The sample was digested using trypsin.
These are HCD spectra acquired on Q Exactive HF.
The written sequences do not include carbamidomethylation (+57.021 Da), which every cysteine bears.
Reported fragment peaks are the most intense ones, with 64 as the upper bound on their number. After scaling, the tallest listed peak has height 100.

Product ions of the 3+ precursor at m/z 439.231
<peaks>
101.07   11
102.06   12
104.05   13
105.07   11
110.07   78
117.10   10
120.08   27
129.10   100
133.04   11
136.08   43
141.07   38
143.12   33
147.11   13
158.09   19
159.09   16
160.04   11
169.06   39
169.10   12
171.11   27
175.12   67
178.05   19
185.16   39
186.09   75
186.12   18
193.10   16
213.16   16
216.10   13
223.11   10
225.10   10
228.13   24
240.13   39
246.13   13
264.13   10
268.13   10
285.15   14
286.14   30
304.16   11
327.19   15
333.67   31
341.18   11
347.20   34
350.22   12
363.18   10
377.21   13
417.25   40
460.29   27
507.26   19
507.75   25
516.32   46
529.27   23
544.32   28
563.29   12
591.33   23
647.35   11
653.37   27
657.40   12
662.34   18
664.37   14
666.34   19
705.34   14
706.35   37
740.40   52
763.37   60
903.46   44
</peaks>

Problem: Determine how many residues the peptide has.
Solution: 11 residues long.

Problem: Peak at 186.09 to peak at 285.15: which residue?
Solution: They sit 99.06 apart, and that matches valine (V) (residue mass 99.07).

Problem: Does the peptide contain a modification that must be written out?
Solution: No, there is none to report.

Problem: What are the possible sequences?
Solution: ANVQYSHVLER [99%]

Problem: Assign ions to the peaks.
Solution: Q immonium (101.07); E immonium (102.06); H immonium (110.07); Y immonium (136.08); a2 (158.09); b2-NH3 (169.06); y1 (175.12); b2 (186.09); b3-NH3 (268.13); b3 (285.15); y2 (304.16); y5 2+ (327.19); internal HVL (350.22); y3 (417.25); y8-H2O 2+ (507.26); y8-NH3 2+ (507.75); y4 (516.32); y5 (653.37); y6 (740.40); y7 (903.46)

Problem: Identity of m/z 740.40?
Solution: The peak at m/z 740.40 is y6: the last 6 residues (SHVLER), charge 1+.